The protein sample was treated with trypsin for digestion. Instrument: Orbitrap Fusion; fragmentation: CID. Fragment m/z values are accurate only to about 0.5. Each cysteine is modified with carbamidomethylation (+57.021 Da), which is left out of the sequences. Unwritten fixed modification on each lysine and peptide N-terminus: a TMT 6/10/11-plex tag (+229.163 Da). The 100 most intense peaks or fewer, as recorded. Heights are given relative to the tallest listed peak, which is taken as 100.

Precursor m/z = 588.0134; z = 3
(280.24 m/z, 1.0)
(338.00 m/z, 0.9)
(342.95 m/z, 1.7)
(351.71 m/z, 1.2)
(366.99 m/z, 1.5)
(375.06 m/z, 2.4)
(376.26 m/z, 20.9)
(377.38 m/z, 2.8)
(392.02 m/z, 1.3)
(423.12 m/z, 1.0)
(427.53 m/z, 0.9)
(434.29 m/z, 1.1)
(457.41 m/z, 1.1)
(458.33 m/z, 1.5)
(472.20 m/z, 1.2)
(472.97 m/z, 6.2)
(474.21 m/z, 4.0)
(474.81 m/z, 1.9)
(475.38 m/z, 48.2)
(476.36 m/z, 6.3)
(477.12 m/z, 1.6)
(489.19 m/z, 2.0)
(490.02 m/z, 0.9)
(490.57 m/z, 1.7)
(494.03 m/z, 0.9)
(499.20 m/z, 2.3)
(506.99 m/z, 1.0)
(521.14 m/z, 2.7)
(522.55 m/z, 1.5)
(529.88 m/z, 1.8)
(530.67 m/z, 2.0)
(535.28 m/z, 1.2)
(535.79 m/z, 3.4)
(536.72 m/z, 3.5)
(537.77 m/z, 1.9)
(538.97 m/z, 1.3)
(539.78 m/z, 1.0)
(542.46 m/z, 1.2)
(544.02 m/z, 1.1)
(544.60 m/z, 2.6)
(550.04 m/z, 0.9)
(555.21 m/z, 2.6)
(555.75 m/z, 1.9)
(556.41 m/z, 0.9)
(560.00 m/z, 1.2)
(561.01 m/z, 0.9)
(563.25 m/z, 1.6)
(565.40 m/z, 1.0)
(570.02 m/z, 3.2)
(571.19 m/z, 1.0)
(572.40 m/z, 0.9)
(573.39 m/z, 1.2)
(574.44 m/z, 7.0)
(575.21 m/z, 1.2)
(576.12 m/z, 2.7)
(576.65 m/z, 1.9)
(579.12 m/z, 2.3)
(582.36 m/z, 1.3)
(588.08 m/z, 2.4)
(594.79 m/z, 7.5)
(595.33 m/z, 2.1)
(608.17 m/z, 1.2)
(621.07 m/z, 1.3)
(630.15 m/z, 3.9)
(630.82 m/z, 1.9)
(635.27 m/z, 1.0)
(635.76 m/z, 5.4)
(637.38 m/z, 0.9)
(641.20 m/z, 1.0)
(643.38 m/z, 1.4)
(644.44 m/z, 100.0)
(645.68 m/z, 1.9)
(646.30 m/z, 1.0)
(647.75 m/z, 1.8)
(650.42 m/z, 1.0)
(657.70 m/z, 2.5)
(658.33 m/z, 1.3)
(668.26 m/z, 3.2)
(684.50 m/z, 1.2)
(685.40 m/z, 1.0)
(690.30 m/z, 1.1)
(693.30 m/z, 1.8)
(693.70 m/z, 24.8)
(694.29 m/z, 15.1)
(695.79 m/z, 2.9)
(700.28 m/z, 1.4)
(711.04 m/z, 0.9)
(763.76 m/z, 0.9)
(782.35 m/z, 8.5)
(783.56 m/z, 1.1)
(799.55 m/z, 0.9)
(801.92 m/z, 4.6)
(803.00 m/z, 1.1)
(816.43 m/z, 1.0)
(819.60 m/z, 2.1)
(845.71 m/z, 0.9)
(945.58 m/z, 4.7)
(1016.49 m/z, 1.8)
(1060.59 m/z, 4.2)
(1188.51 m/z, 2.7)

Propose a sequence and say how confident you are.
PDILNYDQVVK [99%]

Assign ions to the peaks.
376.26 is y1, 377.38 is y1 13C, 475.38 is y2, 476.36 is y2 13C, 555.21 is b3, 574.44 is y3, 594.79 is b8²⁺, 644.44 is b9²⁺, 693.70 is b10²⁺, 782.35 is b5, 945.58 is b6, 1060.59 is b7, 1188.51 is b8